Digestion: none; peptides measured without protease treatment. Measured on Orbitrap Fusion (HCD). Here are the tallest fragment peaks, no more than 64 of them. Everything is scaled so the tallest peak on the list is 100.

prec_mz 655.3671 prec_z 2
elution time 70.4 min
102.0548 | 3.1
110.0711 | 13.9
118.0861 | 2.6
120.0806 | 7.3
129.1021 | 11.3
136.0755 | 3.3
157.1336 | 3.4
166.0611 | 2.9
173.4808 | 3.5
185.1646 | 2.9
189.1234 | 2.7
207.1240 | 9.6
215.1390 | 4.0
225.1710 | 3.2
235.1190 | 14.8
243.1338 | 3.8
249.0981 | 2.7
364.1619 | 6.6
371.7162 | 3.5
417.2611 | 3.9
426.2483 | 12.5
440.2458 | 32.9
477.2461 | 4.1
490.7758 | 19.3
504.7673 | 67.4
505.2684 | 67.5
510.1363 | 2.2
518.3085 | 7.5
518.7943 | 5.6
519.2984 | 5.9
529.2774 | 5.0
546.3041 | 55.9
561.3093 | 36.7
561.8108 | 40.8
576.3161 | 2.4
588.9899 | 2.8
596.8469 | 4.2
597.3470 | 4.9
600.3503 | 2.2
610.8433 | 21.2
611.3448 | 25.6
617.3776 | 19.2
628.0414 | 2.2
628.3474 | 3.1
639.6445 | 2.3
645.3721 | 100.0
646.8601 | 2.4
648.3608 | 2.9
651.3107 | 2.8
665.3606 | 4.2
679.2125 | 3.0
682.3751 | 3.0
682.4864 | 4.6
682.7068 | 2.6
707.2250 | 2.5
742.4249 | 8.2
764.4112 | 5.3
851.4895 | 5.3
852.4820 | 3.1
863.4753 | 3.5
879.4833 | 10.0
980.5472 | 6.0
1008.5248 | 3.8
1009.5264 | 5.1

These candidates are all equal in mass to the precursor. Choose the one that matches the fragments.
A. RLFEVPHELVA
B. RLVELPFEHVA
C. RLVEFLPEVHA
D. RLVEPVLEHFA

Best fit: A

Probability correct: 99%
Assigned peaks: y2 189.1234; y6 665.3606; b3 417.2611; b4 546.3041; b5 645.3721; b6 742.4249; b6(2+) 371.7162; b7 879.4833; b7(2+) 440.2458; b8 1008.5248; b8(2+) 504.7673; b9(2+) 561.3093; b10(2+) 610.8433; b4-17 529.2774; b5-17 628.3474; a4 518.3085; a5 617.3776; a7 851.4895; p-17(2+) 646.8601; int PH-28 207.1240; int EL-28 215.1390; int PH 235.1190; int EL 243.1338; int PHE 364.1619; int PHEL 477.2461; int PHELV 576.3161; immonium E 102.0548; immonium H 110.0711; immonium F 120.0806; b8(2+) isotope 505.2684; b9(2+) isotope 561.8108; b10(2+) isotope 611.3448